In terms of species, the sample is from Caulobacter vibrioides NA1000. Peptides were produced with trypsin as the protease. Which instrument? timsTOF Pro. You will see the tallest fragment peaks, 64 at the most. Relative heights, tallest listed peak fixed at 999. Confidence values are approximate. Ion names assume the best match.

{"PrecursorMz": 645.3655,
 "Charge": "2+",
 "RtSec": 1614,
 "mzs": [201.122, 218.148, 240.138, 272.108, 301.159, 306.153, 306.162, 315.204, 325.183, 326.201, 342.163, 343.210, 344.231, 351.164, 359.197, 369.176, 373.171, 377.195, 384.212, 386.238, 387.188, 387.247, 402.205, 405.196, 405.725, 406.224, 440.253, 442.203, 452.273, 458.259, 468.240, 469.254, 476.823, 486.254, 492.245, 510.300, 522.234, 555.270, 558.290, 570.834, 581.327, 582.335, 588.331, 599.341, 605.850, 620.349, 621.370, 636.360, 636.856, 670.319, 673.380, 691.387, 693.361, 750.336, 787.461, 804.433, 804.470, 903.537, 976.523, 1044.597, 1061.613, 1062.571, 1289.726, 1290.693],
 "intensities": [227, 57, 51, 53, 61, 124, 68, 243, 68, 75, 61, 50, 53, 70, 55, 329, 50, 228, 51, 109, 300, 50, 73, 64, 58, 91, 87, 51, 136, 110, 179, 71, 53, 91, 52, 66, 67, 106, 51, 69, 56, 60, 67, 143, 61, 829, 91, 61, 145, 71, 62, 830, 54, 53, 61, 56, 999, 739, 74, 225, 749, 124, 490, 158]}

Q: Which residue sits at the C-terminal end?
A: The residue is lysine (K).

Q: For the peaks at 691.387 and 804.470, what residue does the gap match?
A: The distance between the peaks is 113.083, which fits the residue mass of leucine or isoleucine (L/I), 113.084.

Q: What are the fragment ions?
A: 218.148 (y2 +AK), 315.204 (y3 +P), 386.238 (y4 +A), 620.349 (y6 +PH), 691.387 (y7 +A), 804.470 (y8 +I), 903.537 (y9 +V), 452.273 (y9^2), 1061.613 (y11 +GT), 387.188 (b4), 486.254 (b5 +V), 599.341 (b6 +I), 369.176 (b4-H2O), 468.240 (b5-H2O), 581.327 (b6-H2O), 201.122 (a2), 458.259 (a5), 636.360 (prec-H2O^2), 636.856 (prec-NH3^2), 1289.726 (prec), 306.153 (int APH), 377.195 (int APHA)

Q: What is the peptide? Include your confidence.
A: DIGTVIAPHAPAK - very strong

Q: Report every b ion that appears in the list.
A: b4, b5 and b6.

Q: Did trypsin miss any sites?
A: No site was missed.